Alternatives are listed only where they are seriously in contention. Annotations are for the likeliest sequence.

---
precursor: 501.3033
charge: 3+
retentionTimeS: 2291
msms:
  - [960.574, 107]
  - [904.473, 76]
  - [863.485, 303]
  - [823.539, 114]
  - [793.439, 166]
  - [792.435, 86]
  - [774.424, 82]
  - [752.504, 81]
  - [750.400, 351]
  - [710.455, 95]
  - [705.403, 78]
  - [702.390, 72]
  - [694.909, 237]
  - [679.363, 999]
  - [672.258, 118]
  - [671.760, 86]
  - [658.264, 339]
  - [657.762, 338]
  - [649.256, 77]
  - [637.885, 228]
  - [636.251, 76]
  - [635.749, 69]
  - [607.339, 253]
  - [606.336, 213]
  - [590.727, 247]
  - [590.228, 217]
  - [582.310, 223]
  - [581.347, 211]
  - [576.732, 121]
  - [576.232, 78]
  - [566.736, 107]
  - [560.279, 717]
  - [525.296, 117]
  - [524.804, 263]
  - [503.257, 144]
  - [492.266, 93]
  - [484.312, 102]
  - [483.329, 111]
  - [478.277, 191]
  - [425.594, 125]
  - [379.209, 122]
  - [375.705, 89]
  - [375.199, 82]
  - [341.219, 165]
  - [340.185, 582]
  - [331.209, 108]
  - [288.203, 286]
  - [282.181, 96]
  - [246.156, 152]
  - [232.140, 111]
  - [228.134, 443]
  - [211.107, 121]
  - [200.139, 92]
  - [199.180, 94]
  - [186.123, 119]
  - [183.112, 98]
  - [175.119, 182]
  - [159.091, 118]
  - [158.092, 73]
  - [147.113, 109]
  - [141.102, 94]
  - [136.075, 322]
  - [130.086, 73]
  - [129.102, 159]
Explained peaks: 175.119 = y1+, 232.140 = y2+, 331.209 = y3+, 582.310 = y6+, 679.363 = y7+, 340.185 = y7++, 750.400 = y8+, 375.705 = y8++, 863.485 = y9+, 524.804 = y10++, 581.347 = y11++, 637.885 = y12++, 425.594 = y12+++, 694.909 = y13++, 228.134 = b2+, 341.219 = b3+, 752.504 = b6+, 823.539 = b7+, 158.092 = y1-NH3+, 211.107 = b2-NH3+, 200.139 = a2+, 282.181 = int. LAP, 483.329 = int. LK[+57.0215]LA
Best candidate: LNILK[+57.0215]LAPGGHVGR (very likely, 90%)
Modifications: carbamidomethylation on K5 | Monoisotopic mass: 1500.8889 Da | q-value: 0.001 | Protein: Large ribosomal subunit protein uL4 (RPL4, P36578) | Residues: 235-248 | Neutral mass: 1500.888 Da | Order not fixed by the main ion series: G9-H11

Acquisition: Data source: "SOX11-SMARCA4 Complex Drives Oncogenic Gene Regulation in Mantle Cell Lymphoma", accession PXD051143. Sample: Homo sapiens. Recorded for this sample: strain: JVM2; material: nuclear protein extract; genotype: BioID2-SOX11 fusion; treatment: doxycycline 0.1 ug/mL and biotin 50 uM; time: 24 h; extract: streptavidin pull-down of biotinylated proteins. The digestion used trypsin. Acquired on Orbitrap Fusion Lumos with HCD.